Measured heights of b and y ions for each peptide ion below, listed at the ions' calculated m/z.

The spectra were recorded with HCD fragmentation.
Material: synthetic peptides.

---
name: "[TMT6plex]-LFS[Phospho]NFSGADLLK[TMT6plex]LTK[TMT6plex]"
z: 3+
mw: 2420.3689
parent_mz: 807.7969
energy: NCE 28
data:
- {mz: 343.254, intensity: 39, ann: "b1"}
- {mz: 376.276, intensity: 36, ann: "y1"}
- {mz: 474.336, intensity: 12, ann: "y4^2"}
- {mz: 477.323, intensity: 17, ann: "y2"}
- {mz: 490.323, intensity: 23, ann: "b2"}
- {mz: 530.878, intensity: 11, ann: "y5^2"}
- {mz: 587.420, intensity: 100, ann: "y6^2"}
- {mz: 590.407, intensity: 13, ann: "y3"}
- {mz: 644.934, intensity: 11, ann: "y7^2"}
- {mz: 708.963, intensity: 13, ann: "y9^2"}
- {mz: 752.479, intensity: 19, ann: "y10^2"}
- {mz: 826.013, intensity: 14, ann: "y11^2"}
- {mz: 883.035, intensity: 34, ann: "y12^2"}
- {mz: 916.492, intensity: 10, ann: "b12^2"}
- {mz: 918.432, intensity: 4, ann: "b5"}
- {mz: 947.665, intensity: 7, ann: "y4"}
- {mz: 966.534, intensity: 10, ann: "y13^2"}
- {mz: 973.034, intensity: 8, ann: "b13^2"}
- {mz: 1040.068, intensity: 6, ann: "y14^2"}
- {mz: 1248.550, intensity: 19, ann: "b9"}

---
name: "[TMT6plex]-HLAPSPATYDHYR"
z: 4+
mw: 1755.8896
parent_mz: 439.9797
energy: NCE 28
data:
- {mz: 175.119, intensity: 12, ann: "y1"}
- {mz: 184.118, intensity: 6, ann: "b1^2"}
- {mz: 238.124, intensity: 6, ann: "y3^2"}
- {mz: 240.660, intensity: 27, ann: "b2^2"}
- {mz: 276.179, intensity: 23, ann: "b3^2"}
- {mz: 295.638, intensity: 2, ann: "y4^2"}
- {mz: 338.182, intensity: 5, ann: "y2"}
- {mz: 341.495, intensity: 10, ann: "y8^3"}
- {mz: 367.229, intensity: 100, ann: "b1"}
- {mz: 402.856, intensity: 15, ann: "y10^3"}
- {mz: 427.693, intensity: 11, ann: "y6^2"}
- {mz: 463.212, intensity: 5, ann: "y7^2"}
- {mz: 475.241, intensity: 16, ann: "y3"}
- {mz: 480.313, intensity: 42, ann: "b2"}
- {mz: 511.738, intensity: 73, ann: "y8^2"}
- {mz: 551.350, intensity: 42, ann: "b3"}
- {mz: 555.254, intensity: 21, ann: "y9^2"}
- {mz: 590.268, intensity: 13, ann: "y4"}
- {mz: 603.781, intensity: 12, ann: "y10^2"}
- {mz: 735.435, intensity: 2, ann: "b5"}
- {mz: 753.331, intensity: 10, ann: "y5"}
- {mz: 854.379, intensity: 18, ann: "y6"}
- {mz: 925.416, intensity: 12, ann: "y7"}
- {mz: 1022.469, intensity: 15, ann: "y8"}
- {mz: 1109.501, intensity: 3, ann: "y9"}

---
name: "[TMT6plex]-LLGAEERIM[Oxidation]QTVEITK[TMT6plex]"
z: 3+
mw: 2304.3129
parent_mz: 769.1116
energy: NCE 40
data:
- {mz: 343.254, intensity: 100, ann: "b1"}
- {mz: 376.276, intensity: 77, ann: "y1"}
- {mz: 456.338, intensity: 45, ann: "b2"}
- {mz: 477.323, intensity: 75, ann: "y2"}
- {mz: 499.795, intensity: 26, ann: "b7^2"}
- {mz: 513.360, intensity: 25, ann: "b3"}
- {mz: 584.397, intensity: 42, ann: "b4"}
- {mz: 590.407, intensity: 54, ann: "y3"}
- {mz: 629.855, intensity: 2, ann: "b9^2"}
- {mz: 713.440, intensity: 68, ann: "b5"}
- {mz: 719.450, intensity: 80, ann: "y4"}
- {mz: 732.426, intensity: 5, ann: "y10^2"}
- {mz: 744.408, intensity: 3, ann: "b11^2"}
- {mz: 796.948, intensity: 5, ann: "y11^2"}
- {mz: 818.518, intensity: 43, ann: "y5"}
- {mz: 842.482, intensity: 29, ann: "b6"}
- {mz: 858.464, intensity: 8, ann: "b13^2"}
- {mz: 915.006, intensity: 2, ann: "b14^2"}
- {mz: 919.566, intensity: 31, ann: "y6"}
- {mz: 965.529, intensity: 3, ann: "b15^2"}
- {mz: 982.040, intensity: 5, ann: "y15^2"}
- {mz: 998.583, intensity: 8, ann: "b7"}
- {mz: 1047.625, intensity: 15, ann: "y7"}
- {mz: 1307.744, intensity: 2, ann: "y9"}
- {mz: 1930.052, intensity: 8, ann: "b15"}

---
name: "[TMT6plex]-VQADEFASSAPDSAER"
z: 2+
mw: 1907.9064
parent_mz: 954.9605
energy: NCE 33
data:
- {mz: 175.119, intensity: 44, ann: "y1"}
- {mz: 329.239, intensity: 44, ann: "b1"}
- {mz: 457.297, intensity: 33, ann: "b2"}
- {mz: 462.231, intensity: 100, ann: "y4"}
- {mz: 643.361, intensity: 44, ann: "b4"}
- {mz: 674.310, intensity: 22, ann: "y6"}
- {mz: 772.404, intensity: 22, ann: "b5"}
- {mz: 919.472, intensity: 22, ann: "b6"}
- {mz: 1266.560, intensity: 11, ann: "y12"}

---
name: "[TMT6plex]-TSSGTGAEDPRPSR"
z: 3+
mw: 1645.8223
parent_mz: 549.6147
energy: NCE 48
data:
- {mz: 175.119, intensity: 12, ann: "y1"}
- {mz: 258.156, intensity: 4, ann: "y4^2"}
- {mz: 262.151, intensity: 2, ann: "y2"}
- {mz: 306.682, intensity: 100, ann: "y5^2"}
- {mz: 331.218, intensity: 6, ann: "b1"}
- {mz: 359.204, intensity: 35, ann: "y3"}
- {mz: 418.250, intensity: 5, ann: "b2"}
- {mz: 505.282, intensity: 4, ann: "b3"}
- {mz: 562.303, intensity: 4, ann: "b4"}
- {mz: 612.358, intensity: 3, ann: "y5"}
- {mz: 663.351, intensity: 2, ann: "b5"}
- {mz: 720.373, intensity: 4, ann: "b6"}
- {mz: 791.410, intensity: 2, ann: "b7"}
- {mz: 920.452, intensity: 1, ann: "b8"}
- {mz: 1035.479, intensity: 2, ann: "b9"}

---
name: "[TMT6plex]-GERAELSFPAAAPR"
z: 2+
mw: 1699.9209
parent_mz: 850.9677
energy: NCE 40
data:
- {mz: 175.119, intensity: 58, ann: "y1"}
- {mz: 272.172, intensity: 47, ann: "y2"}
- {mz: 287.192, intensity: 11, ann: "b1"}
- {mz: 343.209, intensity: 14, ann: "y3"}
- {mz: 414.246, intensity: 12, ann: "y4"}
- {mz: 416.234, intensity: 19, ann: "b2"}
- {mz: 485.283, intensity: 5, ann: "y5"}
- {mz: 486.769, intensity: 18, ann: "b7^2"}
- {mz: 560.303, intensity: 38, ann: "b8^2"}
- {mz: 565.304, intensity: 10, ann: "y11^2"}
- {mz: 572.335, intensity: 17, ann: "b3"}
- {mz: 582.336, intensity: 31, ann: "y6"}
- {mz: 608.830, intensity: 51, ann: "b9^2"}
- {mz: 643.354, intensity: 22, ann: "y12^2"}
- {mz: 644.348, intensity: 100, ann: "b10^2"}
- {mz: 679.867, intensity: 53, ann: "b11^2"}
- {mz: 715.385, intensity: 19, ann: "b12^2"}
- {mz: 729.404, intensity: 12, ann: "y7"}
- {mz: 763.912, intensity: 8, ann: "b13^2"}
- {mz: 772.415, intensity: 26, ann: "b5"}
- {mz: 816.436, intensity: 18, ann: "y8"}
- {mz: 885.499, intensity: 5, ann: "b6"}
- {mz: 929.520, intensity: 34, ann: "y9"}
- {mz: 972.531, intensity: 15, ann: "b7"}
- {mz: 1058.563, intensity: 15, ann: "y10"}
- {mz: 1119.600, intensity: 26, ann: "b8"}
- {mz: 1129.600, intensity: 35, ann: "y11"}
- {mz: 1216.652, intensity: 3, ann: "b9"}
- {mz: 1287.689, intensity: 12, ann: "b10"}
- {mz: 1358.727, intensity: 16, ann: "b11"}
- {mz: 1429.764, intensity: 11, ann: "b12"}
- {mz: 1526.816, intensity: 23, ann: "b13"}

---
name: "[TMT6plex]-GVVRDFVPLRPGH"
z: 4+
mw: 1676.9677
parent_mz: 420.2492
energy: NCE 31
data:
- {mz: 155.579, intensity: 2, ann: "y3^2"}
- {mz: 156.077, intensity: 46, ann: "y1"}
- {mz: 213.098, intensity: 9, ann: "y2"}
- {mz: 287.192, intensity: 4, ann: "b1"}
- {mz: 310.151, intensity: 28, ann: "y3"}
- {mz: 321.218, intensity: 9, ann: "b4^2"}
- {mz: 338.698, intensity: 41, ann: "y6^2"}
- {mz: 378.732, intensity: 80, ann: "b5^2"}
- {mz: 386.260, intensity: 30, ann: "b2"}
- {mz: 388.232, intensity: 3, ann: "y7^2"}
- {mz: 452.266, intensity: 89, ann: "b6^2"}
- {mz: 456.949, intensity: 42, ann: "b10^3"}
- {mz: 466.252, intensity: 15, ann: "y4"}
- {mz: 485.328, intensity: 9, ann: "b3"}
- {mz: 489.300, intensity: 4, ann: "b11^3"}
- {mz: 501.800, intensity: 82, ann: "b7^2"}
- {mz: 508.307, intensity: 100, ann: "b12^3"}
- {mz: 550.327, intensity: 6, ann: "b8^2"}
- {mz: 579.336, intensity: 18, ann: "y5"}
- {mz: 606.869, intensity: 10, ann: "b9^2"}
- {mz: 646.865, intensity: 1, ann: "y11^2"}
- {mz: 676.389, intensity: 74, ann: "y6"}
- {mz: 775.457, intensity: 1, ann: "y7"}
- {mz: 903.525, intensity: 1, ann: "b6"}

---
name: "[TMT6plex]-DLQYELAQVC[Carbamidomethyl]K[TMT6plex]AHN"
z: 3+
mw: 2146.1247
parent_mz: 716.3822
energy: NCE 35
data:
- {mz: 133.061, intensity: 1, ann: "y1"}
- {mz: 270.120, intensity: 32, ann: "y2"}
- {mz: 341.157, intensity: 10, ann: "y3"}
- {mz: 345.197, intensity: 25, ann: "b1"}
- {mz: 349.711, intensity: 7, ann: "y4^2"}
- {mz: 429.726, intensity: 12, ann: "y5^2"}
- {mz: 458.281, intensity: 23, ann: "b2"}
- {mz: 479.261, intensity: 11, ann: "y6^2"}
- {mz: 543.290, intensity: 5, ann: "y7^2"}
- {mz: 578.808, intensity: 7, ann: "y8^2"}
- {mz: 586.340, intensity: 95, ann: "b3"}
- {mz: 635.350, intensity: 5, ann: "y9^2"}
- {mz: 698.415, intensity: 18, ann: "y4"}
- {mz: 749.403, intensity: 46, ann: "b4"}
- {mz: 781.403, intensity: 2, ann: "y11^2"}
- {mz: 858.445, intensity: 34, ann: "y5"}
- {mz: 878.446, intensity: 100, ann: "b5"}
- {mz: 903.995, intensity: 12, ann: "b11^2"}
- {mz: 939.513, intensity: 13, ann: "b12^2"}
- {mz: 957.514, intensity: 17, ann: "y6"}
- {mz: 991.530, intensity: 26, ann: "b6"}
- {mz: 1062.567, intensity: 22, ann: "b7"}
- {mz: 1085.572, intensity: 7, ann: "y7"}
- {mz: 1156.609, intensity: 6, ann: "y8"}
- {mz: 1190.625, intensity: 8, ann: "b8"}
- {mz: 1269.693, intensity: 2, ann: "y9"}
- {mz: 1289.694, intensity: 2, ann: "b9"}

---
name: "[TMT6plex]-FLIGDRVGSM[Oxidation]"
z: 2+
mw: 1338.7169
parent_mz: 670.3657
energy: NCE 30
data:
- {mz: 166.053, intensity: 28, ann: "y1"}
- {mz: 253.085, intensity: 17, ann: "y2"}
- {mz: 310.107, intensity: 19, ann: "y3"}
- {mz: 377.239, intensity: 100, ann: "b1"}
- {mz: 409.175, intensity: 10, ann: "y4"}
- {mz: 466.282, intensity: 61, ann: "b6^2"}
- {mz: 490.323, intensity: 76, ann: "b2"}
- {mz: 515.816, intensity: 9, ann: "b7^2"}
- {mz: 565.276, intensity: 68, ann: "y5"}
- {mz: 587.843, intensity: 37, ann: "b9^2"}
- {mz: 603.407, intensity: 71, ann: "b3"}
- {mz: 660.428, intensity: 15, ann: "b4"}
- {mz: 737.325, intensity: 40, ann: "y7"}
- {mz: 775.455, intensity: 97, ann: "b5"}
- {mz: 850.409, intensity: 34, ann: "y8"}
- {mz: 963.493, intensity: 37, ann: "y9"}

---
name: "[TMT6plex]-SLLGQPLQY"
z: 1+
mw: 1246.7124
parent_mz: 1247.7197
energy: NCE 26
data:
- {mz: 310.140, intensity: 2, ann: "y2"}
- {mz: 317.202, intensity: 2, ann: "b1"}
- {mz: 430.286, intensity: 7, ann: "b2"}
- {mz: 520.277, intensity: 11, ann: "y4"}
- {mz: 543.370, intensity: 18, ann: "b3"}
- {mz: 600.392, intensity: 11, ann: "b4"}
- {mz: 648.335, intensity: 2, ann: "y5"}
- {mz: 728.450, intensity: 100, ann: "b5"}
- {mz: 818.441, intensity: 2, ann: "y7"}
- {mz: 825.503, intensity: 3, ann: "b6"}
- {mz: 931.525, intensity: 2, ann: "y8"}
- {mz: 938.587, intensity: 18, ann: "b7"}
- {mz: 1066.646, intensity: 27, ann: "b8"}

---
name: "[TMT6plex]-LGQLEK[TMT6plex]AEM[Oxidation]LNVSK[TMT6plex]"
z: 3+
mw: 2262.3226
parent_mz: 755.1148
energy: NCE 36
data:
- {mz: 343.254, intensity: 53, ann: "b1"}
- {mz: 376.276, intensity: 41, ann: "y1"}
- {mz: 400.276, intensity: 18, ann: "b2"}
- {mz: 463.308, intensity: 88, ann: "y2"}
- {mz: 528.334, intensity: 35, ann: "b3"}
- {mz: 562.376, intensity: 35, ann: "y3"}
- {mz: 564.363, intensity: 41, ann: "b6^2"}
- {mz: 599.882, intensity: 35, ann: "b7^2"}
- {mz: 641.418, intensity: 18, ann: "b4"}
- {mz: 664.403, intensity: 100, ann: "b8^2"}
- {mz: 676.419, intensity: 53, ann: "y4"}
- {mz: 737.921, intensity: 18, ann: "b9^2"}
- {mz: 747.442, intensity: 12, ann: "y9^2"}
- {mz: 770.461, intensity: 35, ann: "b5"}
- {mz: 789.503, intensity: 35, ann: "y5"}
- {mz: 794.463, intensity: 6, ann: "b10^2"}
- {mz: 811.963, intensity: 6, ann: "y10^2"}
- {mz: 851.484, intensity: 24, ann: "b11^2"}
- {mz: 868.505, intensity: 6, ann: "y11^2"}
- {mz: 901.018, intensity: 12, ann: "b12^2"}
- {mz: 936.539, intensity: 12, ann: "y6"}
- {mz: 961.045, intensity: 18, ann: "y13^2"}
- {mz: 1327.799, intensity: 6, ann: "b8"}

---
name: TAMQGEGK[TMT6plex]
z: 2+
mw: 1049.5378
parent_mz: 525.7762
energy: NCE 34
data:
- {mz: 173.092, intensity: 25, ann: "b2"}
- {mz: 304.133, intensity: 3, ann: "b3"}
- {mz: 374.214, intensity: 2, ann: "y5^2"}
- {mz: 376.276, intensity: 9, ann: "y1"}
- {mz: 433.297, intensity: 46, ann: "y2"}
- {mz: 439.734, intensity: 3, ann: "y6^2"}
- {mz: 562.340, intensity: 17, ann: "y3"}
- {mz: 619.361, intensity: 100, ann: "y4"}
- {mz: 747.420, intensity: 17, ann: "y5"}
- {mz: 878.460, intensity: 7, ann: "y6"}

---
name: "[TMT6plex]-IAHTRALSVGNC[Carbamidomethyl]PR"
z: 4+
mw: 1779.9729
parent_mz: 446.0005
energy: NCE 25
data:
- {mz: 136.589, intensity: 1, ann: "y2^2"}
- {mz: 175.119, intensity: 9, ann: "y1"}
- {mz: 216.605, intensity: 4, ann: "y3^2"}
- {mz: 272.172, intensity: 26, ann: "y2"}
- {mz: 273.626, intensity: 3, ann: "y4^2"}
- {mz: 276.179, intensity: 3, ann: "b3^2"}
- {mz: 293.850, intensity: 1, ann: "b6^3"}
- {mz: 302.137, intensity: 5, ann: "y5^2"}
- {mz: 331.545, intensity: 4, ann: "b7^3"}
- {mz: 343.254, intensity: 2, ann: "b1"}
- {mz: 351.671, intensity: 2, ann: "y6^2"}
- {mz: 360.556, intensity: 20, ann: "b8^3"}
- {mz: 377.201, intensity: 3, ann: "y10^3"}
- {mz: 393.578, intensity: 2, ann: "b9^3"}
- {mz: 412.586, intensity: 8, ann: "b10^3"}
- {mz: 414.291, intensity: 4, ann: "b2"}
- {mz: 432.202, intensity: 23, ann: "y3"}
- {mz: 450.600, intensity: 5, ann: "b11^3"}
- {mz: 496.814, intensity: 9, ann: "b7^2"}
- {mz: 503.943, intensity: 2, ann: "b12^3"}
- {mz: 540.330, intensity: 100, ann: "b8^2"}
- {mz: 546.245, intensity: 20, ann: "y4"}
- {mz: 589.864, intensity: 22, ann: "b9^2"}
- {mz: 603.267, intensity: 49, ann: "y5"}
- {mz: 615.822, intensity: 6, ann: "y11^2"}
- {mz: 618.375, intensity: 37, ann: "b10^2"}
- {mz: 675.396, intensity: 20, ann: "b11^2"}
- {mz: 702.335, intensity: 2, ann: "y6"}

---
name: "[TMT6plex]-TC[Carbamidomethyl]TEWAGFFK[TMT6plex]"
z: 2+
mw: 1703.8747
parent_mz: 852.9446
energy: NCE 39
data:
- {mz: 331.218, intensity: 39, ann: "b1"}
- {mz: 376.276, intensity: 73, ann: "y1"}
- {mz: 491.249, intensity: 28, ann: "b2"}
- {mz: 523.344, intensity: 56, ann: "y2"}
- {mz: 592.296, intensity: 23, ann: "b3"}
- {mz: 670.413, intensity: 22, ann: "y3"}
- {mz: 721.339, intensity: 100, ann: "b4"}
- {mz: 727.434, intensity: 71, ann: "y4"}
- {mz: 798.471, intensity: 59, ann: "y5"}
- {mz: 907.418, intensity: 52, ann: "b5"}
- {mz: 978.455, intensity: 43, ann: "b6"}
- {mz: 984.550, intensity: 34, ann: "y6"}
- {mz: 1035.477, intensity: 33, ann: "b7"}
- {mz: 1113.593, intensity: 9, ann: "y7"}
- {mz: 1182.545, intensity: 22, ann: "b8"}
- {mz: 1214.641, intensity: 9, ann: "y8"}
- {mz: 1329.614, intensity: 10, ann: "b9"}
- {mz: 1374.671, intensity: 11, ann: "y9"}